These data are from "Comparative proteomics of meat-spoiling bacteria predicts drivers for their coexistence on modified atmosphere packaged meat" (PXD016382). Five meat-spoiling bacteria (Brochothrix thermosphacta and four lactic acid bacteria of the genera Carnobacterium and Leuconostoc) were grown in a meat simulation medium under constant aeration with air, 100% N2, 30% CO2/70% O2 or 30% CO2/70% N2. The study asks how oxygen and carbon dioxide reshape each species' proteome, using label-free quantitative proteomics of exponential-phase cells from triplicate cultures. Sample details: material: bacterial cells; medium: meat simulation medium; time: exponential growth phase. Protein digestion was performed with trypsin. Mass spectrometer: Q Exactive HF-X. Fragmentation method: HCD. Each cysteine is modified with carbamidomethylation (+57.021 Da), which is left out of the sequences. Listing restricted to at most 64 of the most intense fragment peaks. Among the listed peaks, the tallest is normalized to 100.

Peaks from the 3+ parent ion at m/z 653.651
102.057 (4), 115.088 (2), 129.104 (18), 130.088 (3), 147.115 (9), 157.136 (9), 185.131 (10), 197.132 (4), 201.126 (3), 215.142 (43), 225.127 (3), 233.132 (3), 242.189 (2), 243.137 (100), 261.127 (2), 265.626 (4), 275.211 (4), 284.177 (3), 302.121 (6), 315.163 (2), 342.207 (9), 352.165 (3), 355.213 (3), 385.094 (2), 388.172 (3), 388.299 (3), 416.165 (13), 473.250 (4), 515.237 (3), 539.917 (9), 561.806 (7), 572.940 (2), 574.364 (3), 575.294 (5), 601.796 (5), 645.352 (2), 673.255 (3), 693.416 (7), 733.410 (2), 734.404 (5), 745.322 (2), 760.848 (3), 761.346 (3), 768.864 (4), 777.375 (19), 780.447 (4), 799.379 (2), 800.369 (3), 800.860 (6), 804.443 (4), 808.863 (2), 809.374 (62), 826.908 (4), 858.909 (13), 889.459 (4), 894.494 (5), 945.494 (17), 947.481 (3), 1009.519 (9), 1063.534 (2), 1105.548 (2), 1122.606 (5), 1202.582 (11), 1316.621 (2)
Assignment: LEVPGM(ox)NPCPNCGELKK
Certainty: almost certain, 99%
Alternative assignments: none
Chemical formula: C81H135N23O27S3 | Monoisotopic mass: 1957.9060 Da | Bonds covered: 11 of 16 | Precursor neutral mass: 1957.931 Da | Order taken from the database: L1-E2, G5-M6, P8-C9, P10-N11, G13-E14
Fragment assignments:
| m/z | ion |
|---|---|
| 102.057 | immonium E |
| 129.104 | y(1)-H2O |
| 130.088 | y(1)-NH3 |
| 147.115 | y(1) |
| 197.132 | internal VP |
| 215.142 | a(2) |
| 225.127 | b(2)-H2O |
| 242.189 | internal LK |
| 243.137 | b(2) |
| 275.211 | y(2) |
| 302.121 | internal PGM(ox) |
| 342.207 | b(3) |
| 388.299 | y(3) |
| 416.165 | internal PGM(ox)N |
| 473.250 | y(8)^2+ |
| 539.917 | y(14)^3+ |
| 572.940 | y(15)^3+ |
| 574.364 | y(5) |
| 601.796 | y(10)^2+ |
| 673.255 | internal PGM(ox)NPC |
| 734.404 | y(6) |
| 760.848 | y(13)^2+ |
| 761.346 | y(13)^2+ isotope |
| 777.375 | y(14)-CH4SO^2+ |
| 800.369 | y(14)-H2O^2+ |
| 800.860 | y(14)-NH3^2+ |
| 809.374 | y(14)^2+ |
| 826.908 | y(15)-CH4SO^2+ |
| 858.909 | y(15)^2+ |
| 945.494 | y(8) |
| 1202.582 | y(10) |
| 1316.621 | y(11) |
Probable co-eluting peptide: ALLDNSPQIAHK (2+), giving b(2) 185.131, y(2) 284.177, y(3) 355.213, y(6) 693.416, y(7) 780.447, y(8) 894.494, y(9) 1009.519, y(10) 1122.606